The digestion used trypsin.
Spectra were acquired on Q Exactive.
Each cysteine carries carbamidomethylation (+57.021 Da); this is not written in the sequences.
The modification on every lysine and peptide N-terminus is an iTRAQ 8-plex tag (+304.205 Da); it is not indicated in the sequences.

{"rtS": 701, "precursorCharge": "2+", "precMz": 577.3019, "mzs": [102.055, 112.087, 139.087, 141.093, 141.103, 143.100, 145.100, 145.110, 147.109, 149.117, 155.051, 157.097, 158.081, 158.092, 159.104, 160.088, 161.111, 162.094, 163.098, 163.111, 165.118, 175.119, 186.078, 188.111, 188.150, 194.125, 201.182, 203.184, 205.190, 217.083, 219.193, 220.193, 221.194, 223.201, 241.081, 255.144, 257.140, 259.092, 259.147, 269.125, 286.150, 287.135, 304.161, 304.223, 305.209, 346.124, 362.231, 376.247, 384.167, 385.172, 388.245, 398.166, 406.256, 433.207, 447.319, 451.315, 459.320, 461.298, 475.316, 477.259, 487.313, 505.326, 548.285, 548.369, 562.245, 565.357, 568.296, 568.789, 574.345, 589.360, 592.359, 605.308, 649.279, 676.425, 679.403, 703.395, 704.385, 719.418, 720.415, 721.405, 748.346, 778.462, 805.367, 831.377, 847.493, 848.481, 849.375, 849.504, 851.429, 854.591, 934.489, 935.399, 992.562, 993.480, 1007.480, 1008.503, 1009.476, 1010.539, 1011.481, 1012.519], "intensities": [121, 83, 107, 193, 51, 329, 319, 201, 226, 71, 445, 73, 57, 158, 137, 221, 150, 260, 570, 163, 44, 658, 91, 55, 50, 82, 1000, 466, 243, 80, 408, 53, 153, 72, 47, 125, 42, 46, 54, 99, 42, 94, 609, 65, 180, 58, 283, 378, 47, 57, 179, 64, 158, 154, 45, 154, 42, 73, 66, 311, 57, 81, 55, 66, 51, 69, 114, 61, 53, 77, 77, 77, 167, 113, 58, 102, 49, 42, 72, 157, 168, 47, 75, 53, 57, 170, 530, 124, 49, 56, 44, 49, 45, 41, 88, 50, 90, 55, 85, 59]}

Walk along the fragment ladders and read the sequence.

The precursor's neutral mass is 1152.589 Da, given m/z 577.3019 and charge 2+.

From a start of water plus a proton (19.018), the y ions read from the C-terminal end:
y1 175.119: +156.101 = R
y2 304.161: +129.042 = E
y3 433.207: +129.046 = E
y4 562.245: +129.038 = E
y5 649.279: +87.034 = S
y6 748.346: +99.067 = V
Difference between MH+ and the last y ion: 405.25 = T with the terminal +304.21

Starting from a proton (1.007), the b series reads from the N-terminus:
b1 406.256: +405.249 = T with the terminal +304.21
b2 505.326: +99.070 = V
b3 592.359: +87.033 = S
b4 721.405: +129.046 = E
Mass difference, last b ion to MH+ minus H2O: 414.18 = a stretch that the mass alone does not identify

The spectrum matches TVSEEER, whose calculated mass is 1152.593 Da.

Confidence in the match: 0.99
Ion assignments: 102.055 E immonium, 112.087 R-NH3 immonium, 158.092 y1-NH3, 175.119 y1, 286.150 y2-H2O, 287.135 y2-NH3, 304.161 y2, 346.124 int. SEE, 406.256 b1, 433.207 y3, 487.313 b2-H2O, 505.326 b2, 562.245 y4, 568.296 precursor-H2O++, 568.789 precursor-NH3++, 574.345 b3-H2O, 592.359 b3, 649.279 y5, 703.395 b4-H2O, 721.405 b4, 748.346 y6